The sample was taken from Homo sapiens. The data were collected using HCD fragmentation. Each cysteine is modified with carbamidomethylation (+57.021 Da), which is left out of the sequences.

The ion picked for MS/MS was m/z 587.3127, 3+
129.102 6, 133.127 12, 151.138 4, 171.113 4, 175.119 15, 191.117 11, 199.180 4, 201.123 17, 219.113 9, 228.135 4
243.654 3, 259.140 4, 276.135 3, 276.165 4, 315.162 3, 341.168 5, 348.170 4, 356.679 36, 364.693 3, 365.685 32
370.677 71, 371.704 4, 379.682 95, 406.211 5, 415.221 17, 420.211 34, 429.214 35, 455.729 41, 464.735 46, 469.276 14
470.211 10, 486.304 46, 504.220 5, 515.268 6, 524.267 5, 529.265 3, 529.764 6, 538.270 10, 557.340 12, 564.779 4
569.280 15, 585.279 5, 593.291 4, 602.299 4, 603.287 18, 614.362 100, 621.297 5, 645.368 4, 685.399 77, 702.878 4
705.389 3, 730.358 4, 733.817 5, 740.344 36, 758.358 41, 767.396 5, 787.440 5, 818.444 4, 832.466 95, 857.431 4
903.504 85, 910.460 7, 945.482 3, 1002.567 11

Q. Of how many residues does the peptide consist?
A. The peptide has 17 residues.

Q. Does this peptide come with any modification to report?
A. No.

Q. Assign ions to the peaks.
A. 175.119: y1+; 276.165: y2+; 486.304: y4+; 243.654: y4++; 557.340: y5+; 614.362: y6+; 685.399: y7+; 832.466: y8+; 903.504: y9+; 1002.567: y10+; 787.440: y15++; 621.297: b6+; 758.358: b7+; 379.682: b7++; 857.431: b8+; 429.214: b8++; 464.735: b9++; 538.270: b10++; 602.299: b12++; 259.140: y2-NH3+; 469.276: y4-NH3+; 504.220: b5-H2O+; 603.287: b6-H2O+; 740.344: b7-H2O+; 370.677: b7-H2O++; 420.211: b8-H2O++; 910.460: b9-H2O+; 455.729: b9-H2O++; 529.265: b10-H2O++; 564.779: b11-H2O++; 593.291: b12-H2O++; 730.358: a7+; 171.113: internal VA; 191.117: internal AF-CO; 201.123: internal TV; 219.113: internal AF; 276.135: internal FAG

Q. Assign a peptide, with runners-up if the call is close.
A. EGPHTVHVAFAGAPITR - 99%

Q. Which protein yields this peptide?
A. Filamin-C (FLNC, Q14315), residues 445 to 461.

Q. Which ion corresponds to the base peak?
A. m/z 614.362: y6+, the last 6 residues (GAPITR), charge 1+.

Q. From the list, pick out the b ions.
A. b6, b7, b8, b9, b10 and b12.